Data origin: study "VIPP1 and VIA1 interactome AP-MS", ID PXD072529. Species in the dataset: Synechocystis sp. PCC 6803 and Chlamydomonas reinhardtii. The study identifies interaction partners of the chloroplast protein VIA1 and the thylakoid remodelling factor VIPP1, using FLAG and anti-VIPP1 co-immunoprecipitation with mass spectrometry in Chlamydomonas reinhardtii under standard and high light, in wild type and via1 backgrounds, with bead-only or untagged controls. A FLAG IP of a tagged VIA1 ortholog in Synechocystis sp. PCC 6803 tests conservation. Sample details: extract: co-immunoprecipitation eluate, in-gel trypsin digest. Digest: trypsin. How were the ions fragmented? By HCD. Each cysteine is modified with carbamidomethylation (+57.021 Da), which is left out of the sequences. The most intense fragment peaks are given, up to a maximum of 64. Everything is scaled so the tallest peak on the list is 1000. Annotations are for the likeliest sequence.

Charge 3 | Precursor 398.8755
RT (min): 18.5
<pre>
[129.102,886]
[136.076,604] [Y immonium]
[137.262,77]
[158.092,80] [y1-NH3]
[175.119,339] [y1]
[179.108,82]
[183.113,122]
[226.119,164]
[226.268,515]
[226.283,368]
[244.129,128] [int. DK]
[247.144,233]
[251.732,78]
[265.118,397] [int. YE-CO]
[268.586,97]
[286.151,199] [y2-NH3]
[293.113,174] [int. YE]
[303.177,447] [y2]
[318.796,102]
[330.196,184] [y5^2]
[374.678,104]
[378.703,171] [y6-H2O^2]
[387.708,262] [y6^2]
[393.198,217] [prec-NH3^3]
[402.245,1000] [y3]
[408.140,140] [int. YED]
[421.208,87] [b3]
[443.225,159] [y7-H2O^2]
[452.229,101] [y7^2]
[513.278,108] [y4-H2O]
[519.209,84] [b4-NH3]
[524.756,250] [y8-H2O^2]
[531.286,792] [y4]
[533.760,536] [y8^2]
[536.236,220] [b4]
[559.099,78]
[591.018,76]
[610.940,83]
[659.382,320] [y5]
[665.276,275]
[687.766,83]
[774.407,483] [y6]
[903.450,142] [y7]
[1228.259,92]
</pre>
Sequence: KYEDKEVQR
How sure: 99%
Chemical formula: C51H83N15O18; Calculated mass: 1193.6041 Da; Intensity explained: 68%; Bond coverage: 8 of 8; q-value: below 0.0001; Organism: Chlamydomonas reinhardtii